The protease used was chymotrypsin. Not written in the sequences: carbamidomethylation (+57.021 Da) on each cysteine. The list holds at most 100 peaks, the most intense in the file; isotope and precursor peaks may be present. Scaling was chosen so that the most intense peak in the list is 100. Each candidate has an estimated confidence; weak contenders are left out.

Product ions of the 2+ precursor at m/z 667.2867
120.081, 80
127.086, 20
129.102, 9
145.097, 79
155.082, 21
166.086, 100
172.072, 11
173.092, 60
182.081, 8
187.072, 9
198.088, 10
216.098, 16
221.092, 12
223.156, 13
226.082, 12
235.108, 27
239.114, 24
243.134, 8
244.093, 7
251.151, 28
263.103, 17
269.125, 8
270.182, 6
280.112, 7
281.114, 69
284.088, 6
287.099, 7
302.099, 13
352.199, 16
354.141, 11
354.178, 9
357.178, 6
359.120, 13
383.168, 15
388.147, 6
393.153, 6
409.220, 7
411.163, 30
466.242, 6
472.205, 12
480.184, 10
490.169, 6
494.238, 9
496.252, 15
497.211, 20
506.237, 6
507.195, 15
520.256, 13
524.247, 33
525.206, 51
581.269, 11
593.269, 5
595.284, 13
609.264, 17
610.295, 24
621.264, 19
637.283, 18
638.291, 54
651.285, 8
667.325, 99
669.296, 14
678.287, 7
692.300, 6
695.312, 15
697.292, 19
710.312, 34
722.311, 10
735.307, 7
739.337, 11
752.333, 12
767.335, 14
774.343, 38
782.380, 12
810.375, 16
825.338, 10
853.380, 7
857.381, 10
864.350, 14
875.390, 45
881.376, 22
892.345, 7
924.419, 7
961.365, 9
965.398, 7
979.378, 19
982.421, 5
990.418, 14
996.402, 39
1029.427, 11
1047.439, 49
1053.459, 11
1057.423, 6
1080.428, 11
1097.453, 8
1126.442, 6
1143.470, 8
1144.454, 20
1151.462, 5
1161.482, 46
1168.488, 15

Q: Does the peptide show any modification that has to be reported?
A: No, none to report.

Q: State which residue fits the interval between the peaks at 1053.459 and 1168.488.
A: Subtraction gives 115.029, which matches the residue mass of aspartate (D) (115.027).

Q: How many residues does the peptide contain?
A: It has 13 residues.

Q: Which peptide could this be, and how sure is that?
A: ATNGDTHLGGEDF (very high)

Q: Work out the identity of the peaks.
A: {"120.08": "imm. F", "145.10": "a2", "155.08": "b2-H2O", "166.09": "y1", "172.07": "internal NG", "173.09": "b2", "187.07": "internal GE", "198.09": "internal TN-H2O", "216.10": "internal TN", "223.16": "internal HL-CO", "226.08": "internal GGE-H2O", "239.11": "internal TH", "244.09": "internal GGE", "251.15": "internal HL", "263.10": "y2-H2O", "269.13": "b3-H2O", "281.11": "y2", "284.09": "internal GED-H2O", "287.10": "internal NGD", "302.10": "internal GED", "352.20": "internal THL", "354.14": "internal DTH", "357.18": "internal LGGE", "359.12": "internal GGED", "388.15": "internal TNGD", "409.22": "internal THLG", "411.16": "internal GDTH", "637.28": "y6", "669.30": "a7", "697.29": "b7", "774.34": "y7", "782.38": "a8", "810.38": "b8", "857.38": "y8-H2O", "875.39": "y8", "924.42": "b10", "990.42": "y9", "1029.43": "y10-H2O", "1047.44": "y10", "1053.46": "b11", "1143.47": "y11-H2O", "1144.45": "y11-NH3", "1151.46": "b12-NH3", "1161.48": "y11", "1168.49": "b12"}

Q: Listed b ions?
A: b2, b7, b8, b10, b11 and b12.

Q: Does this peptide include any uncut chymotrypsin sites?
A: 1; cleavage was missed after L8.